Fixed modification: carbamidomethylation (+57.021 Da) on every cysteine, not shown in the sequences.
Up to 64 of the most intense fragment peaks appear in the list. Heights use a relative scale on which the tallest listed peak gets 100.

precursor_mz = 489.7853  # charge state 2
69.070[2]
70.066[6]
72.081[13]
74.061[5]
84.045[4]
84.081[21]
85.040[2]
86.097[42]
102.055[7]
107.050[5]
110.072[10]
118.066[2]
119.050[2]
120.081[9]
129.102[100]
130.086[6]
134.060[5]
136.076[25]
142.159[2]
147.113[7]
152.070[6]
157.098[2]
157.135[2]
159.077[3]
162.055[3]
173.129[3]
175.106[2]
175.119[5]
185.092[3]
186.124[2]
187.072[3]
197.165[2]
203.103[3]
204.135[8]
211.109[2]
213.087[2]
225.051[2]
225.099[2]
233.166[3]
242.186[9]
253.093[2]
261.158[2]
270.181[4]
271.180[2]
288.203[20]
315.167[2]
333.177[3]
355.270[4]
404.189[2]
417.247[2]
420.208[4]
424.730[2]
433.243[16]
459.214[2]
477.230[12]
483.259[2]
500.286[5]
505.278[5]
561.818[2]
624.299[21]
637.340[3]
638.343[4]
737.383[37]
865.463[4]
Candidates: {"IKLFGSEGK": "99%"}
Chemical formula: C45H75N11O13; Calculated mass: 977.5546 Da; Error: +1.5 ppm; Explained intensity: 64%; Backbone bonds with an ion: 8 of 8
Fragment matches:
- y1, 147.11
- y2, 204.14
- y3, 333.18
- y4, 420.21
- y5, 477.23
- y6, 624.30
- y7, 737.38
- y8^2+, 433.24
- b2, 242.19
- b3, 355.27
- y1-18, 129.10
- y1-17, 130.09
- y2-18, 186.12
- y3-18, 315.17
- y5-18, 459.21
- y8-17^2+, 424.73
- b5-18^2+, 271.18
- immonium E-18, 84.05
- immonium K-17, 84.08
- immonium L/I, 86.10
- immonium E, 102.06
- immonium F, 120.08

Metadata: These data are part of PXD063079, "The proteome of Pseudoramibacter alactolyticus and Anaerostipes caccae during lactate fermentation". The study covers Anaerostipes caccae and Pseudoramibacter alactolyticus. Experimental condition: material: cells; time: mid-exponential phase. For digestion, trypsin was used. Spectra were recorded on Q Exactive using HCD fragmentation.